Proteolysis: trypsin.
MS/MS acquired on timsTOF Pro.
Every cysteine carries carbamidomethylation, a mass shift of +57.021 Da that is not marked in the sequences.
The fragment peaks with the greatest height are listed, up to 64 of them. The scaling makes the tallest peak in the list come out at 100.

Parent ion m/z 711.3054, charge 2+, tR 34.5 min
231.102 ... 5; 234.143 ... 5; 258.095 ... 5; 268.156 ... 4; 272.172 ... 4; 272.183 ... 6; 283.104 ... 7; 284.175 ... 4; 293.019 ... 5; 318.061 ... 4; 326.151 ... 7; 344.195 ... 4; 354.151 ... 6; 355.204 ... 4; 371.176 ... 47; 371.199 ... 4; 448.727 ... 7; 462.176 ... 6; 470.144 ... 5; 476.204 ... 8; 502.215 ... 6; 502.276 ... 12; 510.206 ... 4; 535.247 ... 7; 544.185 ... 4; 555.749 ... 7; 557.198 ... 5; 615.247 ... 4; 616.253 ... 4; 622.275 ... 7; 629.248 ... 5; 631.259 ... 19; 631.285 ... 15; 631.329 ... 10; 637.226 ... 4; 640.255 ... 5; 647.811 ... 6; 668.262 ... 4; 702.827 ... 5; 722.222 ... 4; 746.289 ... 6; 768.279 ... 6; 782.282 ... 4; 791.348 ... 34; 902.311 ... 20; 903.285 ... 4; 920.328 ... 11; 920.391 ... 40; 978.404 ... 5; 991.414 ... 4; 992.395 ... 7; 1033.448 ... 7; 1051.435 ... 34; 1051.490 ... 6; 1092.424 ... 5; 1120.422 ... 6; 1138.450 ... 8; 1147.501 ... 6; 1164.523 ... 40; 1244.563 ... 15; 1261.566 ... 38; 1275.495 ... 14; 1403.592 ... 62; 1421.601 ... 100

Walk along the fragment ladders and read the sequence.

A precursor at m/z 711.3054 with charge 2+ means a neutral mass of 1420.596 Da.

Series: y; read from: C-terminus; start: water plus a proton (19.018):
y2 284.175: +265.157 = a gap consistent with H + K
y3 355.204: +71.029 = A
y4 502.276: +147.072 = F
y5 631.329: +129.053 = E
y6 791.348: +160.019 = C(+57.02)
y7 920.391: +129.043 = E
y8 1051.435: +131.044 = M
y9 1164.523: +113.088 = L/I
y10 1261.566: +97.043 = P
Remaining mass between the last y ion and MH+: 160.04 = C(+57.02)

Stepping through the b ions from the N-terminus, beginning from a proton (1.007):
b2 258.095: +257.088 = a gap consistent with C(+57.02) + P, or E + Q
b3 371.176: +113.081 = L/I
b4 502.215: +131.039 = M
b5 631.259: +129.044 = E
b7 920.328: +289.069 = a gap consistent with C(+57.02) + E
b9 1138.450: +218.122 = a gap consistent with A + F
b10 1275.495: +137.045 = H
From the last b ion up to MH+ less water: 128.10 = K

Matched peptide: CPLMECEFAHK. Calculated mass: 1420.594 Da. The mass differences alone cannot distinguish L from I.

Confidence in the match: almost certain, 99%
Fragment matches: 258.095 b2, 284.175 y2, 355.204 y3, 371.176 b3, 502.215 b4, 502.276 y4, 622.275 y10-H2O(2+), 629.248 b10-H2O(2+), 631.259 b5, 631.285 y10(2+), 631.329 y5, 791.348 y6, 902.311 b7-H2O, 920.328 b7, 920.391 y7, 1051.435 y8, 1120.422 b9-H2O, 1138.450 b9, 1147.501 y9-NH3, 1164.523 y9, 1244.563 y10-NH3, 1261.566 y10, 1275.495 b10, 1421.601 parent